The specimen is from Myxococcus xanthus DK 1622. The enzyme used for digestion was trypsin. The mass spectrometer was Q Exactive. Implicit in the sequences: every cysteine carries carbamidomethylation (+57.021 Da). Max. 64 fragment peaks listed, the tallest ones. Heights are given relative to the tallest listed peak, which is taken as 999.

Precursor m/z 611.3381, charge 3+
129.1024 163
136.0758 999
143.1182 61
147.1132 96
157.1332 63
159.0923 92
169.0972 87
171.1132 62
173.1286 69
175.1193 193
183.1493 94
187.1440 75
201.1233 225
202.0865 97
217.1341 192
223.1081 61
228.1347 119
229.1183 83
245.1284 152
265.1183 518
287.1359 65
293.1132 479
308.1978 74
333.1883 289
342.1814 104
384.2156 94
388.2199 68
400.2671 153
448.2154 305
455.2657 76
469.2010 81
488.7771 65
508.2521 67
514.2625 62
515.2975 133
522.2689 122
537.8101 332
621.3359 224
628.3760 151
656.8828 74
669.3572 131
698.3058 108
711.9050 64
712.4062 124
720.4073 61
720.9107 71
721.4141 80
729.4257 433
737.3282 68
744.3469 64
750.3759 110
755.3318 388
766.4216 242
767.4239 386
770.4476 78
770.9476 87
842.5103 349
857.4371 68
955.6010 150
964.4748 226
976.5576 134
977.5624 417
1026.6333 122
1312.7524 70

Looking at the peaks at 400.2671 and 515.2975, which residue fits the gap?
The two peaks differ by 115.0304; this matches aspartate (D), residue mass 115.0269.

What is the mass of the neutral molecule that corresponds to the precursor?
Computed: 1830.992 Da. Method: (m/z − 1.00728) × 3.

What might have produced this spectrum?
YEVQGTQALLTIDRPK
Reliability: 99%

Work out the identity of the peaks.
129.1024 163 y1-H2O
136.0758 999 Imm-Y
143.1182 61 unassigned
147.1132 96 y1
157.1332 63 unassigned
159.0923 92 unassigned
169.0972 87 unassigned
171.1132 62 unassigned
173.1286 69 unassigned
175.1193 193 unassigned
183.1493 94 unassigned
187.1440 75 unassigned
201.1233 225 unassigned
202.0865 97 unassigned
217.1341 192 unassigned
223.1081 61 unassigned
228.1347 119 unassigned
229.1183 83 unassigned
245.1284 152 unassigned
265.1183 518 a2
287.1359 65 internal-QGT
293.1132 479 b2
308.1978 74 unassigned
333.1883 289 unassigned
342.1814 104 unassigned
384.2156 94 unassigned
388.2199 68 unassigned
400.2671 153 y3
448.2154 305 unassigned
455.2657 76 unassigned
469.2010 81 unassigned
488.7771 65 unassigned
508.2521 67 unassigned
514.2625 62 unassigned
515.2975 133 y4
522.2689 122 unassigned
537.8101 332 unassigned
621.3359 224 unassigned
628.3760 151 y5
656.8828 74 y12^2
669.3572 131 unassigned
698.3058 108 unassigned
711.9050 64 y13-H2O^2
712.4062 124 y6-NH3
720.4073 61 unassigned
720.9107 71 y13^2
721.4141 80 y13^2 isotope
729.4257 433 y6
737.3282 68 unassigned
744.3469 64 unassigned
750.3759 110 unassigned
755.3318 388 unassigned
766.4216 242 unassigned
767.4239 386 unassigned
770.4476 78 y14^2
770.9476 87 y14^2 isotope
842.5103 349 y7
857.4371 68 unassigned
955.6010 150 y8
964.4748 226 unassigned
976.5576 134 unassigned
977.5624 417 unassigned
1026.6333 122 y9
1312.7524 70 y12

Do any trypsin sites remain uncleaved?
Zero.